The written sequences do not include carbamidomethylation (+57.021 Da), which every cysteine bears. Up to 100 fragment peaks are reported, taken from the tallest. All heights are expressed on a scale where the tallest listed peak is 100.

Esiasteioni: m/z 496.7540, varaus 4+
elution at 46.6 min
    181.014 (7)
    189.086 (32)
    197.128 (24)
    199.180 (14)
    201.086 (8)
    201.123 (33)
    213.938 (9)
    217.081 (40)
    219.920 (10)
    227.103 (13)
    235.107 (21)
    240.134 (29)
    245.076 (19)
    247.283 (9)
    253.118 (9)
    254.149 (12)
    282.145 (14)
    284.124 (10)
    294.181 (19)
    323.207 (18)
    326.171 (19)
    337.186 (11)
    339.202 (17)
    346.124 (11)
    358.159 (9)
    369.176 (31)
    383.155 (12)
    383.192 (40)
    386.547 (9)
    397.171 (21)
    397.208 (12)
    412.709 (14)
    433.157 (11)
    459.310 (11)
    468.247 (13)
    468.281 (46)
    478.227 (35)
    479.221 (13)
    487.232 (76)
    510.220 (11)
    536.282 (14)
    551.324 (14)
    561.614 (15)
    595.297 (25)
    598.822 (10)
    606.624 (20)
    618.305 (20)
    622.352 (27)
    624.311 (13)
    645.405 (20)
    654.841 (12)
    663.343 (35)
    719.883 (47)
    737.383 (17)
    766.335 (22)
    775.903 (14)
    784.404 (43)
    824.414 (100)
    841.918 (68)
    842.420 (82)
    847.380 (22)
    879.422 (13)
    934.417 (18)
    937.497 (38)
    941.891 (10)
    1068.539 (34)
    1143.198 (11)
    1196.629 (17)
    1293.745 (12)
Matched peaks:
201.12 b2
294.18 y2
346.12 int TDE
358.16 int DEI
412.71 y7++
433.16 int STDE
551.32 y4
561.61 y14+++
595.30 y15+++
598.82 y10++
622.35 y5
624.31 b11++
663.34 y11++
719.88 y12++
737.38 y6
784.40 y13++
824.41 y7
841.92 y14++
842.42 y14++ isotope
937.50 y8
1068.54 y9
1196.63 y10
Leading candidate: LSTDEIEKMISDAEKFK
Assignment confidence: 99%
Alternatives: none close
Chemical formula: C86H142N20O31S
Monoisotopic mass: 1982.9871 Da
Mass error: -0.1 ppm
Matched intensity: 43%
Cleavages seen: 13 of 16
Neutral mass: 1982.987 Da
Order not shown by the fragments: L1-S2, E14-K15, F16-K17

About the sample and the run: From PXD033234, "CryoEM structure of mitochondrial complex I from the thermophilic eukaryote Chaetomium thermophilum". Source species: Thermochaetoides thermophila. The sample: material: purified mitochondrial complex I. Proteins were cut into peptides with trypsin. MS/MS on Orbitrap Fusion Lumos, fragmentation by HCD.